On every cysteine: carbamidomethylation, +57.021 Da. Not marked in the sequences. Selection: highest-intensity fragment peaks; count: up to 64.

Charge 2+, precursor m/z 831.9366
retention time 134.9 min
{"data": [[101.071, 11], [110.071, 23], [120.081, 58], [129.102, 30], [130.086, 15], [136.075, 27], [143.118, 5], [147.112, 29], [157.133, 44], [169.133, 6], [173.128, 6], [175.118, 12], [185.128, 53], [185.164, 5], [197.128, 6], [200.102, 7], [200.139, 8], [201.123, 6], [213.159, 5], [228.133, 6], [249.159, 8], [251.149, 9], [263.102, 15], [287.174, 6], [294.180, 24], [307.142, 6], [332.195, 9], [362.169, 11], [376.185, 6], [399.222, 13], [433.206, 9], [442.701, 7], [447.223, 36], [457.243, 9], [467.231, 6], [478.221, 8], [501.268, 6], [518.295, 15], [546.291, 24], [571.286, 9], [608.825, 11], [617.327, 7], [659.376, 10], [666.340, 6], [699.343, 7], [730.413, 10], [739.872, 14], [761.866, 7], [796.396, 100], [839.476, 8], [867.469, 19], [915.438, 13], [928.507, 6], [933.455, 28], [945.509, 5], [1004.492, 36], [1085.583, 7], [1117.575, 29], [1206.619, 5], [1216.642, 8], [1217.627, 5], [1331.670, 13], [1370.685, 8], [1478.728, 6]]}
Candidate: ALFDVLAHPQNYFK
Match probability: 99%
Runners-up: none in contention
Elemental formula: C80H115N19O20
Error: +1.2 ppm
Share of listed intensity explained: 82%
Peak annotations: 796.396 y6 | 120.081 imm(F) | 185.128 b2 | 157.133 a2 | 1004.492 y8 | 447.223 b4 | 129.102 y1-H2O | 147.112 y1 | 1117.575 y9 | 933.455 y7 | 136.075 imm(Y) | 294.180 y2 | 546.291 b5 | 110.071 imm(H) | 867.469 b8 | 263.102 internal FD | 130.086 y1-NH3 | 518.295 a5 | 739.872 y12++ | 399.222 internal DVLA | 1331.670 y11 | 362.169 internal FDV | 101.071 imm(Q) | 608.825 y10++ | 659.376 b6 | 730.413 b7 | 457.243 y3 | 571.286 y4 | 332.195 b3 | 839.476 a8 | 1216.642 y10 | 699.343 y5 | 666.340 y11++ | 376.185 internal LFD | 1478.728 y12 | 467.231 y7++ | 1206.619 b11 | 213.159 internal VL | 185.164 internal VL-CO

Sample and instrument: Sample source (organism): Homo sapiens. The sample: method: strong cation exchange fractionation; extract: strong cation exchange peptide fraction; fraction: SCX fraction X. Protease: trypsin. The fragmentation method was HCD.